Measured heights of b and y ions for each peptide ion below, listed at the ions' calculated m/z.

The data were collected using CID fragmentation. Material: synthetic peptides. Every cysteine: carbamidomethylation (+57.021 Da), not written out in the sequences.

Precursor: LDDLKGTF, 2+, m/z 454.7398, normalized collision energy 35
166.09	10	y1
229.12	40	b2
267.13	1	y2
324.16	4	y3
340.68	1	y6²⁺
344.15	19	b3
372.20	1	b7²⁺
398.20	3	y7²⁺
565.33	15	y5
585.32	5	b5
680.36	100	y6
743.39	18	b7
795.39	25	y7

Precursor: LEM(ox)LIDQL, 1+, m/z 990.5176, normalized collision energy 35
375.19	2	y3
390.17	16	b3
488.27	3	y4
503.25	39	b4
601.36	6	y5
616.34	75	b5
731.36	40	b6
748.39	21	y6
859.42	100	b7
877.43	7	y7

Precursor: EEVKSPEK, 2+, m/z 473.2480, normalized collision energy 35
147.11	14	y1
259.09	14	b2
276.16	6	y2
287.15	17	b5²⁺
294.67	6	y5²⁺
344.21	25	y6²⁺
358.16	14	b3
373.21	17	y3
400.20	19	b7²⁺
408.73	22	y7²⁺
460.24	100	y4
486.26	8	b4
573.29	25	b5
588.34	33	y5
670.34	8	b6
687.40	31	y6
799.38	19	b7

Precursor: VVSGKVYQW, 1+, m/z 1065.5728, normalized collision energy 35
343.20	2	b4
471.29	39	b5
570.36	100	b6
723.38	5	y5
733.42	48	b7
780.40	16	y6
861.48	61	b8
867.44	27	y7

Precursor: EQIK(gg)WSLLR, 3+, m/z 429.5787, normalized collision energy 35
175.12	5	y1
201.15	6	y3²⁺
244.66	18	y4²⁺
258.11	3	b2
288.20	50	y2
307.17	10	b4²⁺
337.70	52	y5²⁺
371.19	5	b3
400.21	16	b5²⁺
401.29	83	y3
443.72	5	b6²⁺
458.77	41	y6²⁺
488.32	100	y4
500.27	4	b7²⁺
515.31	24	y7²⁺
556.81	1	b8²⁺
579.34	2	y8²⁺
613.33	3	b4
674.40	45	y5
799.41	1	b5

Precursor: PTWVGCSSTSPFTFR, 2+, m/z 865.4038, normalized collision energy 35
322.19	4	y2
385.19	12	b3
423.24	5	y3
484.26	12	b4
541.28	3	b5
570.30	3	y4
623.78	1	y11²⁺
667.36	47	y5
673.31	3	y12²⁺
701.31	6	b6
754.39	26	y6
766.35	33	y13²⁺
788.34	4	b7
816.88	2	y14²⁺
855.44	15	y7
942.47	22	y8
976.42	4	b9
1029.50	33	y9
1063.45	9	b10
1189.53	24	y10
1246.55	100	y11
1307.57	3	b12
1345.62	30	y12
1408.62	2	b13
1531.70	5	y13
1555.69	2	b14

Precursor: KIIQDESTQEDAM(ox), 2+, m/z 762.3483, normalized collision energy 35
237.09	13	y2
242.19	3	b2
352.12	20	y3
355.27	18	b3
481.16	22	y4
483.33	15	b4
586.79	3	b10²⁺
598.36	22	b5
609.22	31	y5
644.31	13	b11²⁺
679.83	45	b12²⁺
710.27	31	y6
727.40	70	b6
797.30	44	y7
814.43	38	b7
915.48	46	b8
926.34	18	y8
1041.37	28	y9
1043.54	79	b9
1169.43	44	y10
1172.58	64	b10
1282.51	15	y11
1287.61	44	b11
1358.64	100	b12